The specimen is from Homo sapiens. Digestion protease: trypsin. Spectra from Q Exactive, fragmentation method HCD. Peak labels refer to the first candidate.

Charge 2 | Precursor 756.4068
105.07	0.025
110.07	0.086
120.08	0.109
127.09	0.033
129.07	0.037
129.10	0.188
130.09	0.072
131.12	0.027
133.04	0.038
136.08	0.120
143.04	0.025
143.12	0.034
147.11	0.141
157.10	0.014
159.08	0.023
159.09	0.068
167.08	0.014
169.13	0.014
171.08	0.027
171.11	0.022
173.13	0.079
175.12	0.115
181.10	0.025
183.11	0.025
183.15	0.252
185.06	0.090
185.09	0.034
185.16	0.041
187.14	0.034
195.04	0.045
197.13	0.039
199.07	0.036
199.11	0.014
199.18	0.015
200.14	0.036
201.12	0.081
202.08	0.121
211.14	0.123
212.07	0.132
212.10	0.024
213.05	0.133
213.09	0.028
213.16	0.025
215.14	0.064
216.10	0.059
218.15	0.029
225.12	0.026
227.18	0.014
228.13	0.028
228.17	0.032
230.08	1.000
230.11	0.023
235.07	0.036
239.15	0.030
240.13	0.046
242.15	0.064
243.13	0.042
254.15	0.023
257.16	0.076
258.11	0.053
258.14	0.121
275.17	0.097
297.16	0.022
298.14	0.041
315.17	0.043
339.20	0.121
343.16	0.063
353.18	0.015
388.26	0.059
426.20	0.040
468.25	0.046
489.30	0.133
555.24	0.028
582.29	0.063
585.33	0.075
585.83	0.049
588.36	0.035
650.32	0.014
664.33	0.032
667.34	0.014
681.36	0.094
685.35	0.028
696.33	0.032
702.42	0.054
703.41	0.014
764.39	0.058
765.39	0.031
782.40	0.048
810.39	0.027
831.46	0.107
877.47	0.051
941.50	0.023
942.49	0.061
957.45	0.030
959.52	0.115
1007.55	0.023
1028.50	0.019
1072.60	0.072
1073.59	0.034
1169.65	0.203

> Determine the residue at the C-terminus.
K = lysine.

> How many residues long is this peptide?
The peptide has 13 residues.

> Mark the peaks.
147.11 y1 +K, 275.17 y2 +Q, 388.26 y3 +I, 489.30 y4 +T, 702.42 y6 +NV, 831.46 y7 +E, 959.52 y8 +Q, 1072.60 y9 +L, 1169.65 y10 +P, 585.33 y10^2+, 230.08 b2 +DN, 343.16 b3 +L, 681.36 b6 +PLQ, 129.10 y1-18, 130.09 y1-17, 257.16 y2-18, 258.14 y2-17, 941.50 y8-18, 942.49 y8-17, 212.07 b2-18, 213.05 b2-17, 664.33 b6-17, 202.08 a2, 315.17 a3, 173.13 int VT-28, 183.11 int VT-18, 183.15 int LP-28, 187.14 int TI-28, 197.13 int TI-18, 200.14 int NL-28, 201.12 int VT, 211.14 int LP, 215.14 int TI, 228.13 int NL, 230.11 int QE-28, 242.15 int LQ, 258.11 int QE, 339.20 int PLQ, 582.29 int PLQEN

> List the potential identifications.
DNLPLQENVTIQK (confident, 99%)

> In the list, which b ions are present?
b2, b3 and b6.